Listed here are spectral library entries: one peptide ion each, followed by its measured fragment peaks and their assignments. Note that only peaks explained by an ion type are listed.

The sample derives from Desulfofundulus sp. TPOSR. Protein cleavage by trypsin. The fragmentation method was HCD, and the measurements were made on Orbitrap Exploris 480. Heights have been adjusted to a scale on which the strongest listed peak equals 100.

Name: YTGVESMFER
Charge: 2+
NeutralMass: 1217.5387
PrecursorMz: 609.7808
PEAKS
- 102.0556 : 6 E immonium
- 120.0814 : 12 F immonium
- 129.1026 : 15 int(GV-CO)
- 136.0763 : 53 Y immonium
- 157.0984 : 3 int(GV)
- 159.0776 : 3 int(TG)
- 175.1196 : 13 y1
- 237.1245 : 40 a2
- 247.1097 : 8 b2-H2O
- 265.1190 : 19 b2
- 304.1289 : 16 b3-H2O
- 304.1600 : 2 y2
- 322.1428 : 6 b3
- 451.2310 : 8 y3
- 582.2754 : 6 y4
- 669.3045 : 33 y5
- 781.3257 : 2 y6-NH3
- 798.3470 : 56 y6
- 897.4171 : 11 y7
- 936.4267 : 3 y8-H2O
- 954.4394 : 100 y8
- 1055.4889 : 28 y9
Certainty: very strong

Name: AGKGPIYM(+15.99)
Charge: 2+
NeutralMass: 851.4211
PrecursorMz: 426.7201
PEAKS
- 101.0718 : 6 a2
- 104.0533 : 26 M immonium
- 136.0763 : 41 Y immonium
- 166.0540 : 100 y1
- 257.1639 : 6 b3
- 265.1193 : 22 y2-CH4SO
- 268.1678 : 6 int(GPI)
- 329.1180 : 50 y2
- 394.7215 : 22 precursor-CH4SO++
- 396.2640 : 7 int(KGPI)
- 431.2331 : 7 int(GPIY)
- 496.3254 : 25 a6
- 524.3221 : 40 b6
- 532.2797 : 11 y5-CH4SO
- 659.3877 : 6 a7
- 687.3856 : 21 b7
- 781.3992 : 18 y7
Certainty: strong